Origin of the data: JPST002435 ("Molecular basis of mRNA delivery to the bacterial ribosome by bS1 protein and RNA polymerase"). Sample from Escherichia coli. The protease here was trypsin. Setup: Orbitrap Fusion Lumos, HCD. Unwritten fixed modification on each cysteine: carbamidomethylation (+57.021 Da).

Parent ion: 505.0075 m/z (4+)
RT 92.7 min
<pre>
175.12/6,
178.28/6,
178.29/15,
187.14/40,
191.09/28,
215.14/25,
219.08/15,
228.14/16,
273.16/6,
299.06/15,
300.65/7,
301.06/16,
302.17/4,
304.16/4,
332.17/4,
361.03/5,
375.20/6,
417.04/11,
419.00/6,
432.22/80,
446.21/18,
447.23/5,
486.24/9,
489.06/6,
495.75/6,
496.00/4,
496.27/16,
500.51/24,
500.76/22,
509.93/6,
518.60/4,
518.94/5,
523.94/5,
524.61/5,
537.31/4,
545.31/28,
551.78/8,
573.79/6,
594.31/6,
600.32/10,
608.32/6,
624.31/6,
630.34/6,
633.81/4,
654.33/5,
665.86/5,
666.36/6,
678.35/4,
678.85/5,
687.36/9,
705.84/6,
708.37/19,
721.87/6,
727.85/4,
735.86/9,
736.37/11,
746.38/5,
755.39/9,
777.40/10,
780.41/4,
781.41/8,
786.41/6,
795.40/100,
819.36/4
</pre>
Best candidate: none found
Precursor neutral mass: 2016.001 Da